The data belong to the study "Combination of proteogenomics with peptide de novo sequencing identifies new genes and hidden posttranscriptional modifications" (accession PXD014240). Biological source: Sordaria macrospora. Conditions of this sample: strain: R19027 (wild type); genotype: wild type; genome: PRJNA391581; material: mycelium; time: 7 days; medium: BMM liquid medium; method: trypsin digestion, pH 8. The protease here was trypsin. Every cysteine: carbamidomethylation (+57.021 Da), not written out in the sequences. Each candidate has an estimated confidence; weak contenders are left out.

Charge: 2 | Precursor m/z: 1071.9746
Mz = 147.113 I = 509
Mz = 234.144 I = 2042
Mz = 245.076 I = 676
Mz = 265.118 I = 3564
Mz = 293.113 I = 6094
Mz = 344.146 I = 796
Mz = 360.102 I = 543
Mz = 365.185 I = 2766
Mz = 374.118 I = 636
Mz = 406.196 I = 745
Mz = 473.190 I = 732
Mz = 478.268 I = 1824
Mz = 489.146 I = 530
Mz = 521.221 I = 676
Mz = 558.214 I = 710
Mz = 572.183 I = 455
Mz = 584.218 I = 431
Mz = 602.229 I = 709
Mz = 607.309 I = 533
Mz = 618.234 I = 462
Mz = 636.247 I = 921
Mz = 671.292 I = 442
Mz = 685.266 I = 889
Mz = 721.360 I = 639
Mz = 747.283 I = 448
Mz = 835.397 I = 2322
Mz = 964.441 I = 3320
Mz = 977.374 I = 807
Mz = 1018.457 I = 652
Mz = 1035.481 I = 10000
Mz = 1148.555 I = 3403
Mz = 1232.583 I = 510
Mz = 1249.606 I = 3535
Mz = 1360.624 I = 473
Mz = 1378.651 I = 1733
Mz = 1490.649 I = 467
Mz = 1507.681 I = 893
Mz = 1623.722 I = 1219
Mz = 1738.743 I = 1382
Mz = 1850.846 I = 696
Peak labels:
ion	m/z
y1	147.113
y2	234.144
y3	365.185
y4	478.268
y5	607.309
y6	721.360
y7	835.397
y8	964.441
y9	1035.481
y10	1148.555
y11	1249.606
y12	1378.651
y13	1507.681
y16	1850.846
b2	293.113
b3	406.196
b4	521.221
b5	636.247
y9-NH3	1018.457
y11-NH3	1232.583
y12-H2O	1360.624
y13-NH3	1490.649
b5-H2O	618.234
b6-H2O	747.283
b8-H2O	977.374
a2	265.118
int. DE	245.076
int. LDD	344.146
int. DDE	360.102
int. DEE	374.118
int. ELDD	473.190
int. DDEE	489.146
Best candidate: YELDDEETIAENNEIMSK
Confidence in the match: 99%
Lower-ranked matches: none close
Theoretical neutral mass: 2141.9311 Da; Matched intensity: 90%; Backbone bonds with an ion: 16 of 17; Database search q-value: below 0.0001; From protein: Septin-type G domain-containing protein (SMACR_00919, A0A8S8ZRU6); Stretches of unproven order: Y1-E2